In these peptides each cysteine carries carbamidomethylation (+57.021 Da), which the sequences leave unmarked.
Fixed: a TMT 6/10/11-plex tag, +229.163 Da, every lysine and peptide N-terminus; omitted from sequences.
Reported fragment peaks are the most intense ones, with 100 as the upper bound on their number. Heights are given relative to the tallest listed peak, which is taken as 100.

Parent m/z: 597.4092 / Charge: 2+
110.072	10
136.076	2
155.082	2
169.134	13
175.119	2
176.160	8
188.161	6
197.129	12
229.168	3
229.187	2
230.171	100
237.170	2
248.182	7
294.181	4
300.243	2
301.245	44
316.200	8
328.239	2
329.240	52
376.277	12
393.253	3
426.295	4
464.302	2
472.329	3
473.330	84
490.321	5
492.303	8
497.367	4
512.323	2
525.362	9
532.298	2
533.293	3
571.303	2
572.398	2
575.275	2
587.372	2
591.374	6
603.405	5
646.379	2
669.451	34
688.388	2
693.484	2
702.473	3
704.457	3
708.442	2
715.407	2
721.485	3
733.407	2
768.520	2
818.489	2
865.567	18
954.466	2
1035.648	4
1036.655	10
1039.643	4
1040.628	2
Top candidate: VPVPVPK, 99%
PTMs: only the fixed ones; Molecular formula: C52[13C]8H102N10[15N]2O12; Calculated mass: 1192.7949 Da; Precursor error: +7.5 ppm; Backbone bonds with an ion: 6 of 6; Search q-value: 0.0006; Protein's organism: Homo sapiens; Order not fixed by the main ion series: none
Marked peaks: internal-PV-CO = 169.13, internal-PV = 197.13, tag ion = 230.17, internal-PVP = 294.18, a1 = 301.25, b1 = 329.24, y1 = 376.28, internal-PVPV = 393.25, b2 = 426.30, y2 = 473.33, a3 = 497.37, b3 = 525.36, y3 = 572.40, y4 = 669.45, a5 = 693.48, b5 = 721.49, y5 = 768.52, y6 = 865.57

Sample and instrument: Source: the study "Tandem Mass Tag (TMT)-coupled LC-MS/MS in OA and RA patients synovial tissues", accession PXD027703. In terms of species, the sample is from Homo sapiens. Peptides were generated by digestion with trypsin. The instrument in this experiment was Q Exactive; ions were fragmented by HCD.